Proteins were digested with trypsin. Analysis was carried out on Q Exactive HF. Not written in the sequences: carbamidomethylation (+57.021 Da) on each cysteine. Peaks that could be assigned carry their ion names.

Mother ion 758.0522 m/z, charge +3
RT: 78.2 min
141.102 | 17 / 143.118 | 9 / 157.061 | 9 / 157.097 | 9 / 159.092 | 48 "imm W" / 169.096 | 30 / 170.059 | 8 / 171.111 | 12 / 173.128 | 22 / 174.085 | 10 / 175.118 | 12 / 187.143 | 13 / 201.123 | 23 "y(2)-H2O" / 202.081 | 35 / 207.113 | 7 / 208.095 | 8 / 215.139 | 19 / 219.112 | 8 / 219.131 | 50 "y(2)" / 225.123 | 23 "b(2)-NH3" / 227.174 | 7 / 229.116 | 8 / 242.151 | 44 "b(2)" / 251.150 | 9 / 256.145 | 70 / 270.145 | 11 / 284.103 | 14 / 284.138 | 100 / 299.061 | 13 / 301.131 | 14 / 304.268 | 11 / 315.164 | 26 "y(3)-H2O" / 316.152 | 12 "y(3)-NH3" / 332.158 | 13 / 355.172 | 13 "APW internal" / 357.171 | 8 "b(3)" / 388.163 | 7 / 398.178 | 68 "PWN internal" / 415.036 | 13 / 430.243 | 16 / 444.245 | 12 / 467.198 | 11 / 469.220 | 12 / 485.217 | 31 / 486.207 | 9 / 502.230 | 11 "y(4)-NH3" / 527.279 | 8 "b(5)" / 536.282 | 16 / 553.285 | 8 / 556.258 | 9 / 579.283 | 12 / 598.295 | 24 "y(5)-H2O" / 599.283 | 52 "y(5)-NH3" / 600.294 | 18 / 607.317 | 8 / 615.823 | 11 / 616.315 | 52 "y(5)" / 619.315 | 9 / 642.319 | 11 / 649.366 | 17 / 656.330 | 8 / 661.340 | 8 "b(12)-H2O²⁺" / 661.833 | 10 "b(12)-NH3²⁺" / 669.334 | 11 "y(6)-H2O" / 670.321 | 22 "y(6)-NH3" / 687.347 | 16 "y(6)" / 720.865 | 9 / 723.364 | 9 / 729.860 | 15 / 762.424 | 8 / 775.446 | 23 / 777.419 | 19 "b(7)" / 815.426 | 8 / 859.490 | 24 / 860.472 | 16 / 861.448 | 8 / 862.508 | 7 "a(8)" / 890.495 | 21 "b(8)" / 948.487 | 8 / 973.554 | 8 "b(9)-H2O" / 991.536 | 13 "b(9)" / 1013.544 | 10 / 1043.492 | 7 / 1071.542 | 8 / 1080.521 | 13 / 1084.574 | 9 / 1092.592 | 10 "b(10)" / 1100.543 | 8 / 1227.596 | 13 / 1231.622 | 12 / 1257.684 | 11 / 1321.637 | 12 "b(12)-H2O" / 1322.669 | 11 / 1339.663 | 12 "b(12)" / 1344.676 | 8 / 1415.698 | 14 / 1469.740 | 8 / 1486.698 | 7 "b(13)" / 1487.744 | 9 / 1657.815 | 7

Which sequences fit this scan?
1. LQDGLLHITTCSFVAPWNSL (99%)

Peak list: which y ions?
y2, y5 and y6.

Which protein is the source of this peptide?
Metalloproteinase inhibitor 1 (TIMP1, P01033), residues 112 to 131.